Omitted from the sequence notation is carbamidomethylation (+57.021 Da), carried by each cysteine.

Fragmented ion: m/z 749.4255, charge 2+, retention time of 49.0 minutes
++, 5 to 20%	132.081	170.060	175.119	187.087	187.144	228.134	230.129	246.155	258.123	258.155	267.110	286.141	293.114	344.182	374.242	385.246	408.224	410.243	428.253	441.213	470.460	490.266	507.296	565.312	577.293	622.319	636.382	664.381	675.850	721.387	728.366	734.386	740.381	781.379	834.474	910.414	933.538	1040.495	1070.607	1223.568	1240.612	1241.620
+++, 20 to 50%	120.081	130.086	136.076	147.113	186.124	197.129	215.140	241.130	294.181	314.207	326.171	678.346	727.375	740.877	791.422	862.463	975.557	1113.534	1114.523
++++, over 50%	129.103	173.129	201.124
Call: IGKEHVLVDVNFK
Match confidence: high, 99%
Alternatives: none in contention
Modifications: none | Error: +0.9 ppm | Matched intensity: 30% | Bonds covered: 9 of 12 | Neutral mass: 1496.836 Da | Stretches of unproven order: I1-E4
Fragment matches:
y1 +K 147.113
y2 +F 294.181
y3 +N 408.224
y4 +V 507.296
y5 +D 622.319
y6 +V 721.387
y7 +L 834.474
y8 +V 933.538
y9 +H 1070.607
b4 428.253
b5 +H 565.312
b6 +V 664.381
y1-H2O 129.103
y1-NH3 130.086
y4-NH3 490.266
b4-H2O 410.243
a6 636.382
imm F 120.081

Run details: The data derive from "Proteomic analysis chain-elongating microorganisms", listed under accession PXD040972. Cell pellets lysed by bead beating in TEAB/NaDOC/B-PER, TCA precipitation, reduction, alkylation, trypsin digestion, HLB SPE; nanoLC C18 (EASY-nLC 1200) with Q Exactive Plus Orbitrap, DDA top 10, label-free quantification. Sample details: organism: Clostridium kluyveri-dominated enrichment culture; material: cell pellet; medium: mineral medium. Proteolysis: trypsin. Fragmentation | HCD.